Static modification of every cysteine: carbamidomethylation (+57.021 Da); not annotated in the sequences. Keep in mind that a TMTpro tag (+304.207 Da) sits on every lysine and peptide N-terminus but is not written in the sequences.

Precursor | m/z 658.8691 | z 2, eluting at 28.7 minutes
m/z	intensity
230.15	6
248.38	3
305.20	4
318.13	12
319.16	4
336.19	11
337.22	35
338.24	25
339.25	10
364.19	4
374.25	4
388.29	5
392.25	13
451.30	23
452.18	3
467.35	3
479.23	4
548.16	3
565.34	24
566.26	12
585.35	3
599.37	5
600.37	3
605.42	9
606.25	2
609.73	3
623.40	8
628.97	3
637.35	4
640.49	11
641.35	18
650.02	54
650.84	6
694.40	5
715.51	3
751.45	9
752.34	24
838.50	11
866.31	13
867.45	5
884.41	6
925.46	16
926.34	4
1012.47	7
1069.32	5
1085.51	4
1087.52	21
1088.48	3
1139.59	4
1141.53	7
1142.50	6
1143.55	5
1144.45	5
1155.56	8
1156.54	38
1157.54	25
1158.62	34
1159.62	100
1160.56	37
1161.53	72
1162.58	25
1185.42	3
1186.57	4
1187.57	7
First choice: SSSGENK (99%)
Modifications: only the fixed ones; Mass error: +0.6 ppm; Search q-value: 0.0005; Observed mass: 1315.724 Da; Residues the ladder does not order: none
Fragment annotation:
ion	m/z
precursor-H2O++	650.02
y2+	565.34
b5+	752.34
y1+ or a2+	451.30
y6+	925.46
b6+	866.31
b1+	392.25
b3+	566.26
y5+	838.50
b4-H2O+	605.42
y4+	751.45
b4+	623.40
y3+	694.40
b6+ isotope	867.45
b2+	479.23
a1+	364.19
y6+ isotope	926.34
b4-H2O+ isotope	606.25

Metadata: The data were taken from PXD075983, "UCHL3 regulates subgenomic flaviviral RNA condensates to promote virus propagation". Sample origin: Homo sapiens. Sample conditions: strain: HEK293; material: streptavidin pulldown of cell lysate; extract: biotinylated proteins (BASU proximity labelling, streptavidin enrichment); mixed conditions: ZIKV sfRNA-BoxB or control RNA motif, Zika virus or mock infection. The enzyme used for digestion was trypsin. Peptides were fragmented with CID and the spectra were recorded on Q Exactive HF. Fragment masses are of low resolution, good to about 0.5 m/z.